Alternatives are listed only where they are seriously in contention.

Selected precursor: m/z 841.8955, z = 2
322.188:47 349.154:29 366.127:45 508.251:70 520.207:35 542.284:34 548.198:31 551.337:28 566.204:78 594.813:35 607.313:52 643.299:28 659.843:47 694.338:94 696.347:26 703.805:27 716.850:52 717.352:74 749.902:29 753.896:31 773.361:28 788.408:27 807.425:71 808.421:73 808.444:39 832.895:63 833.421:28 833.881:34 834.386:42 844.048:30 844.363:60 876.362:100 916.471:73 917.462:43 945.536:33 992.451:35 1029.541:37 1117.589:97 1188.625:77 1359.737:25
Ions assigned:
ion	m/z
b9	876.36
y11	1117.59
y6	694.34
b5	566.20
y12	1188.63
y14(2+)+i	717.35
y7+i	808.42
y7	807.43
y4	508.25
precursor-H2O(2+)	832.90
y5	607.31
y14(2+)	716.85
y2	322.19
b3	366.13
y12(2+)	594.81
b5-H2O	548.20
Likeliest peptide: SYDEAGT(-18.01)GLLSVADFR, 85%; or something unlisted, 15%
Modifications: dehydration on T7 | Formula: C74H111N19O26 | Mass error: -10.9 ppm | Bonds covered: 9 of 15 | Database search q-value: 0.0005 | Neutral mass: 1681.776 Da | Residues whose order the peaks leave open: S1-Y2, G6-L9, A13-D14, F15-R16

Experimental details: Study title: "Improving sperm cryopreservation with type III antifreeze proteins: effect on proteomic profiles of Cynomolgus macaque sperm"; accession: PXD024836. Conditions of this sample: organism: Macaca fascicularis; material: sperm. For digestion, trypsin was used. The instrument used was timsTOF Pro.